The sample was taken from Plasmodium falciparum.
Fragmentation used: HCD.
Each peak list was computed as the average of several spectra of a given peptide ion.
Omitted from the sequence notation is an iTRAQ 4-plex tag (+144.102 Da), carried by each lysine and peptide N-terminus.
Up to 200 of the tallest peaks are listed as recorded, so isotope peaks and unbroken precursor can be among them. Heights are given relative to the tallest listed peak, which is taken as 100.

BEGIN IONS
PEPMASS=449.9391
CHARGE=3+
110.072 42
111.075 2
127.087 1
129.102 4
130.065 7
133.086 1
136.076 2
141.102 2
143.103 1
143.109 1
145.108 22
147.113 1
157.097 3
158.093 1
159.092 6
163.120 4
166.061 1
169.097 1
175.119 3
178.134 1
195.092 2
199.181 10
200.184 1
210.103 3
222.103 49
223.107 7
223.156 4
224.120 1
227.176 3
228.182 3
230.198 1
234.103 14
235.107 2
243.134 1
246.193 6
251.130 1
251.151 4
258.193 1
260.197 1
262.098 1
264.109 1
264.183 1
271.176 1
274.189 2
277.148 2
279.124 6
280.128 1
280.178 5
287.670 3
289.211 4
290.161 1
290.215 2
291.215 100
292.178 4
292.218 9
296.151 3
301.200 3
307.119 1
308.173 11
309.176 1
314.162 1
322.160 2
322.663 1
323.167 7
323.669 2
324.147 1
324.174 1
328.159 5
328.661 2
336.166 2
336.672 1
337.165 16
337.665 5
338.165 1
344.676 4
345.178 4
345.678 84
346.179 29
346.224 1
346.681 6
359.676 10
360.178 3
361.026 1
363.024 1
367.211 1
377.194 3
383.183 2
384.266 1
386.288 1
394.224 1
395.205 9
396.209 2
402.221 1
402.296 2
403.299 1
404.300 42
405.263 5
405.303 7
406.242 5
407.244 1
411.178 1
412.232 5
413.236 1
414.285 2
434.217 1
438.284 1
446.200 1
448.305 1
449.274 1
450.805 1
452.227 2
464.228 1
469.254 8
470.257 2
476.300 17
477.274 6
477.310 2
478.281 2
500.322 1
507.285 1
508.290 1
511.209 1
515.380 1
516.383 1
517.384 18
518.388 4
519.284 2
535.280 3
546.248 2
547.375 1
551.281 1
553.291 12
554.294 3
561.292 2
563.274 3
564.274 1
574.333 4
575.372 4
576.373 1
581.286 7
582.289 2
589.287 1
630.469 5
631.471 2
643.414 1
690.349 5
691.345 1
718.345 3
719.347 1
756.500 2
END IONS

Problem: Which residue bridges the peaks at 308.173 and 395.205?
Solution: gap=87.032; residue=serine (S); residue mass=87.032

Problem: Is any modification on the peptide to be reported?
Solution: No, none to report.

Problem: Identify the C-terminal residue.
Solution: That is lysine (K).

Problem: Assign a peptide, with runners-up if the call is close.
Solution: YSWHLLIK (0.99)

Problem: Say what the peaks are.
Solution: [(291.215, "y1"), (110.072, "Imm-H"), (404.300, "y2"), (145.108, "tag ion"), (517.384, "y3"), (553.291, "a3"), (308.173, "b1"), (199.181, "internal LL-CO"), (359.676, "b4++"), (292.218, "y1 M+1"), (395.205, "b2"), (581.286, "b3"), (405.303, "y2 M+1"), (159.092, "Imm-W"), (280.178, "a1"), (630.469, "y4"), (690.349, "a4"), (251.151, "internal HL"), (518.388, "y3 M+1"), (223.156, "internal HL-CO"), (227.176, "internal LL"), (377.194, "b2-H2O"), (296.151, "internal WH-CO"), (563.274, "b3-H2O"), (554.294, "a3 M+1"), (360.178, "b4++ M+1"), (718.345, "b4"), (111.075, "Imm-H M+1"), (582.289, "b3 M+1"), (136.076, "Imm-Y"), (631.471, "y4 M+1"), (396.209, "b2 M+1"), (477.310, "y6++"), (274.189, "y1-NH3"), (367.211, "a2"), (309.176, "b1 M+1"), (691.345, "a4 M+1"), (324.147, "internal WH"), (200.184, "internal LL-CO M+1"), (411.178, "internal SWH"), (386.288, "y2-H2O"), (719.347, "b4 M+1"), (384.266, "y5++"), (564.274, "b3-H2O M+1")]

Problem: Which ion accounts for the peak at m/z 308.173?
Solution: At m/z 308.173 the ion is b1, which denotes the first residue (Y), charge 1+.

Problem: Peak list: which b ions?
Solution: b1, b2, b3 and b4.